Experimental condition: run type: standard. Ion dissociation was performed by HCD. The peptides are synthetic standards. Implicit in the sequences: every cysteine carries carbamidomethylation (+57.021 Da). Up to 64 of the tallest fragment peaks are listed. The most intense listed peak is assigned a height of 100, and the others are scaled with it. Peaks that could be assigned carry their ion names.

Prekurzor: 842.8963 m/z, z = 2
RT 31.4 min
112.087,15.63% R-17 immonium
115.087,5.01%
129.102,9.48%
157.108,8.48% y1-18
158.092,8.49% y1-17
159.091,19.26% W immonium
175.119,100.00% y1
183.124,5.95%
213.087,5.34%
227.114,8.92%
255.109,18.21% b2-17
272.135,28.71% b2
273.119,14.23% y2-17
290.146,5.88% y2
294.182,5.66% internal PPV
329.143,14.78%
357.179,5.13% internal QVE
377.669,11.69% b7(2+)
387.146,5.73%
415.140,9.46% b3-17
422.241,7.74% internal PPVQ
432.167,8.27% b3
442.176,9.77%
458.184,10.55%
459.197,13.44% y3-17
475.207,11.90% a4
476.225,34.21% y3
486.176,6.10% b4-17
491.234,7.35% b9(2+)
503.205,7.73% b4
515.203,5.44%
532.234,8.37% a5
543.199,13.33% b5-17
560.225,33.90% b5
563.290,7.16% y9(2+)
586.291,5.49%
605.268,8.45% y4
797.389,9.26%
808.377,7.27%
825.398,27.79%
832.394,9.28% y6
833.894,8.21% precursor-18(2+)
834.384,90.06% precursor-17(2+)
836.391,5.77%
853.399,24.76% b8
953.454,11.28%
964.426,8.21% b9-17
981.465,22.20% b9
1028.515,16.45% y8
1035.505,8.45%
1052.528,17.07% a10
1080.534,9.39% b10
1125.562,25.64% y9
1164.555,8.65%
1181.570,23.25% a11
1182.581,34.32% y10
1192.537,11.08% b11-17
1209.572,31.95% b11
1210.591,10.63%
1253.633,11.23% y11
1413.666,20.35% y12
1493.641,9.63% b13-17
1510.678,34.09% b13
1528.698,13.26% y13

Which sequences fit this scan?
RDCAGPPVQVEWDR
Probability: 0.99
Other contenders: -

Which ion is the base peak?
m/z 175.119 is y1: the last residue (R), charge 1+.

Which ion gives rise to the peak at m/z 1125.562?
m/z 1125.562 is y9: the last 9 residues (PPVQVEWDR), charge 1+.